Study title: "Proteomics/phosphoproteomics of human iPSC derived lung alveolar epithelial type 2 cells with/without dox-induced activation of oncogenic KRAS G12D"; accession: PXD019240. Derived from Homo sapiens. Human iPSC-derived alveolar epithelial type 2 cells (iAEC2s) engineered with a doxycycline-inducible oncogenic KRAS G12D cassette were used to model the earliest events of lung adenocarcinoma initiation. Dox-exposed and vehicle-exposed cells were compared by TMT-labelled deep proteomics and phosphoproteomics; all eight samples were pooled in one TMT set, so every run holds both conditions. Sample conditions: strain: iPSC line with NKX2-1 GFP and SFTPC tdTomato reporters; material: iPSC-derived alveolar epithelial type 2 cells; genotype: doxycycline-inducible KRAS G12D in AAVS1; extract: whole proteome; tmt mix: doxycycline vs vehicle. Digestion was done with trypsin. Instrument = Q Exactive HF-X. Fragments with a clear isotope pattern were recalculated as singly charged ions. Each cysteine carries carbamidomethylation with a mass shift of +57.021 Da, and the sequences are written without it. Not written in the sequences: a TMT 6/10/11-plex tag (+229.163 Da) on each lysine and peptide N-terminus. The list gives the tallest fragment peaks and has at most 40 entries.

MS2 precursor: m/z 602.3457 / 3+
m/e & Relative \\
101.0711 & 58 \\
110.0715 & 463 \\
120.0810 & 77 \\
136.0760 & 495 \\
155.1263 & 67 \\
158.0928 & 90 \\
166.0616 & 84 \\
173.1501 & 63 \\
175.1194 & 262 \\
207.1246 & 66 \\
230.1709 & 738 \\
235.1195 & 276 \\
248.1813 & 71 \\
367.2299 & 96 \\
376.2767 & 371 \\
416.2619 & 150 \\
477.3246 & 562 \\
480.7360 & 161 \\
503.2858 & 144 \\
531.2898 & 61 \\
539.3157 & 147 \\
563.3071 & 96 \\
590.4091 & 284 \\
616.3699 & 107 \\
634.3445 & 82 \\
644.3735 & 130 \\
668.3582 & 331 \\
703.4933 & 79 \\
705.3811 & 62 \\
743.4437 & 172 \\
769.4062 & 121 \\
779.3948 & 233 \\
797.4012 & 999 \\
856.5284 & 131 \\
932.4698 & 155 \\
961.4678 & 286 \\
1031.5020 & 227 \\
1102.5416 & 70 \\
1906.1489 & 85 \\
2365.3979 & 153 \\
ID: HTAEEYAALLTK (very high, 99%)
Mods: only the fixed ones
Elemental formula: C76[13C]8H135N17[15N]2O24
Monoisotopic mass: 1804.0136 Da
Precursor error: +0.9 ppm
Share of listed intensity explained: 65%
Bonds covered: 10 of 11
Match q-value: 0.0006
From protein: NmrA-like family domain-containing protein 1 (NMRAL1, Q9HBL8)
Position in protein: 219-230
Organism: Homo sapiens
Precursor neutral mass: 1804.015 Da
Ion assignments: 110.0715 Imm-H | 136.0760 Imm-Y | 230.1709 tag ion | 367.2299 b1 | 376.2767 y1 | 477.3246 y2 | 480.7360 b6^2+ | 539.3157 b3 | 590.4091 y3 | 668.3582 b4 | 703.4933 y4 | 769.4062 a5 | 779.3948 b5-H2O | 797.4012 b5 | 1031.5020 b7 | 1102.5416 b8